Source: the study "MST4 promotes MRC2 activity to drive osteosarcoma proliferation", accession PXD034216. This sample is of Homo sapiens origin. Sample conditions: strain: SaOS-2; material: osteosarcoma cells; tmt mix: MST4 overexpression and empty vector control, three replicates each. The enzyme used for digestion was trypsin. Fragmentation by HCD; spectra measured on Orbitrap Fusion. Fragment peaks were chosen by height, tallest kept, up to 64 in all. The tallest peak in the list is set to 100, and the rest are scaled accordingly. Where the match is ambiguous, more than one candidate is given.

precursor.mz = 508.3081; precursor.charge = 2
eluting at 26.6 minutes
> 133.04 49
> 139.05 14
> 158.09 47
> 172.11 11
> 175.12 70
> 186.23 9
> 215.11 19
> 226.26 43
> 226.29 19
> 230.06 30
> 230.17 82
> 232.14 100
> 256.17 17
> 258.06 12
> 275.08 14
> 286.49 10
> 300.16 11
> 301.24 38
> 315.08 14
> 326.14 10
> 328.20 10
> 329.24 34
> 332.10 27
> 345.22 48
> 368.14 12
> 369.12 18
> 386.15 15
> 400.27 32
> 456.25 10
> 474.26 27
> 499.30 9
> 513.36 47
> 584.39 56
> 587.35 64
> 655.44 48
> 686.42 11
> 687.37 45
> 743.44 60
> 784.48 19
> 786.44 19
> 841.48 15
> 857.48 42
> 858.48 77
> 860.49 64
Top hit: (tmt)-VALAAEGR
ID confidence: 0.99
Mods: a TMT 6/10/11-plex tag on the N-terminus | Elemental formula: C41[13C]4H79N12[15N]O13 | Calculated monoisotopic mass: 1014.6025 Da | Matched intensity: 47% | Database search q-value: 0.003 | Source protein: Protein KTI12 homolog (KTI12, Q96EK9) | Location: 23-30 | Species: Homo sapiens | Measured neutral mass: 1014.602 Da
Labelled peaks: 175.12 is y1 +R, 232.14 is y2 +G, 687.37 is y7, 329.24 is b1 +(tmt)-V, 400.27 is b2 +A, 513.36 is b3 +L, 584.39 is b4 +A, 655.44 is b5 +A, 784.48 is b6 +E, 158.09 is y1-NH3, 215.11 is y2-NH3, 300.16 is y6-NH3²⁺, 301.24 is a1, 499.30 is precursor-H2O²⁺, 256.17 is internal-ALA, 230.17 is tag ion